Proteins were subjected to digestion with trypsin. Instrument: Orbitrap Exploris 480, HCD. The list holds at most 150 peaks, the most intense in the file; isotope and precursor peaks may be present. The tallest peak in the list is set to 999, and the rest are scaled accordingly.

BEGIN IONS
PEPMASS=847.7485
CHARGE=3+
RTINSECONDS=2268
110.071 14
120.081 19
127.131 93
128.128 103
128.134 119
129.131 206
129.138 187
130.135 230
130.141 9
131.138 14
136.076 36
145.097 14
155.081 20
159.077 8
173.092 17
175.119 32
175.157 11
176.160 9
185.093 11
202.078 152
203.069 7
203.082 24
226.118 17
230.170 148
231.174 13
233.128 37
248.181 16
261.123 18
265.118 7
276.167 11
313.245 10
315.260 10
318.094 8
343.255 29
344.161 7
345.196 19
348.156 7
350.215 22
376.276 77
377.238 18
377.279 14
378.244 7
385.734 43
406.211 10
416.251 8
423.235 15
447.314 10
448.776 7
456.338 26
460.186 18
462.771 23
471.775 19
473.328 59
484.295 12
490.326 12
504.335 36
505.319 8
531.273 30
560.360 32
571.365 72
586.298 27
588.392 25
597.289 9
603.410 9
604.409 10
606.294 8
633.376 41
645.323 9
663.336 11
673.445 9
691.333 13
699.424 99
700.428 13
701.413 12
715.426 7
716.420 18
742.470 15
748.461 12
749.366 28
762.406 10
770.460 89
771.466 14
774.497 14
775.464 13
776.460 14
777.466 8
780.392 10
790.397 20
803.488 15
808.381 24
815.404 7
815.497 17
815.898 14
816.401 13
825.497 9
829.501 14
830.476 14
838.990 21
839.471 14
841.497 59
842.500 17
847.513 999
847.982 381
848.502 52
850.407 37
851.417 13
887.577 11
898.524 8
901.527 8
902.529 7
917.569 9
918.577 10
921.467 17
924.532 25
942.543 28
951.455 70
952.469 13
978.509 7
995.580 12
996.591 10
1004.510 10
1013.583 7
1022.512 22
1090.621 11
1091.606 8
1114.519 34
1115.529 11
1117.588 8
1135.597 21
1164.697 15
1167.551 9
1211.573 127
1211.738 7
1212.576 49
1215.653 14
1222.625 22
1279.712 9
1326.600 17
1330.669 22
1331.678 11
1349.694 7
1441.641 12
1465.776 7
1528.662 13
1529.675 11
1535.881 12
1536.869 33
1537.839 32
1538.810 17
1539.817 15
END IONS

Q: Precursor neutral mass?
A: (m/z − 1.00728) × 3 = 2540.224 Da.

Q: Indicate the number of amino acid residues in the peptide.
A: 20 residues.

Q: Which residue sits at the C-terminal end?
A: That is arginine (R).

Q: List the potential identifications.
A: (tmt)-LLDQAATASDDPYTTYYFTR
Match confidence: 99%

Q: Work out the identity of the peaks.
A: 120.08 is imm. F, 127.13 is reporter, 128.13 is reporter, 128.13 is reporter, 129.13 is reporter, 129.14 is reporter, 130.14 is reporter, 130.14 is reporter, 131.14 is reporter, 136.08 is imm. Y, 175.12 is y1, 230.17 is tag ion, 231.17 is tag ion isotope, 276.17 is y2, 315.26 is a1, 318.09 is internal SDD, 343.26 is b1, 406.21 is y3-17, 423.24 is y3, 456.34 is b2, 571.37 is b3, 586.30 is y4, 597.29 is y9-18(2+), 606.29 is y9(2+), 699.42 is b4, 700.43 is b4 isotope, 742.47 is a5, 749.37 is y5, 770.46 is b5, 771.47 is b5 isotope, 841.50 is b6, 842.50 is b6 isotope, 850.41 is y6, 851.42 is y6 isotope, 924.53 is b7-18, 942.54 is b7, 951.46 is y7, 995.58 is b8-18, 996.59 is b8-18 isotope, 1013.58 is b8, 1114.52 is y8, 1115.53 is y8 isotope, 1211.57 is y9, 1212.58 is y9 isotope, 1326.60 is y10, 1330.67 is b11, 1331.68 is b11 isotope, 1528.66 is y12, 1529.68 is y12 isotope

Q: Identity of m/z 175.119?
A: The peak at m/z 175.119 is the ion y1, which here means the last residue (R), charge 1+.

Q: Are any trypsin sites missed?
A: No missed sites.

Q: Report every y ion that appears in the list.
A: y1, y2, y3, y4, y5, y6, y7, y8, y9, y10 and y12.

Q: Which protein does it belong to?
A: Tetratricopeptide repeat protein (EU348_18265, A0A411DRL9, Chryseobacterium indologenes), residues 172 to 191.